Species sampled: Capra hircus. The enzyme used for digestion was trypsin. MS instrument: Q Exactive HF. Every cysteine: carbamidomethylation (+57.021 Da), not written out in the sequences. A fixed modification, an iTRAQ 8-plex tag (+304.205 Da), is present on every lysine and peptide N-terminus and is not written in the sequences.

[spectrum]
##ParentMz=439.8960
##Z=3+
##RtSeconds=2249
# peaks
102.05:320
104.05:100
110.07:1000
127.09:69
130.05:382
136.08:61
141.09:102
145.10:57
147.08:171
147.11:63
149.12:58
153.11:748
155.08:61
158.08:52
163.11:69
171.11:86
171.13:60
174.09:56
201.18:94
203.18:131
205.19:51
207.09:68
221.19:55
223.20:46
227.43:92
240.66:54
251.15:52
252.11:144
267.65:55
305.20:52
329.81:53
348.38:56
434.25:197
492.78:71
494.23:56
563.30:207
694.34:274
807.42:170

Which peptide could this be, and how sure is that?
{"EEMIHNLQ": "98%"}

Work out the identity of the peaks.
* 102.05 = immonium E
* 104.05 = immonium M
* 110.07 = immonium H
* 130.05 = y1-NH3
* 147.08 = y1
* 251.15 = internal-IH
* 252.11 = internal-HN
* 434.25 = b1
* 494.23 = y4-NH3
* 563.30 = b2
* 694.34 = b3
* 807.42 = b4

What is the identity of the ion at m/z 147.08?
The peak at m/z 147.08 belongs to y1, i.e. the last residue (Q), charge 1+.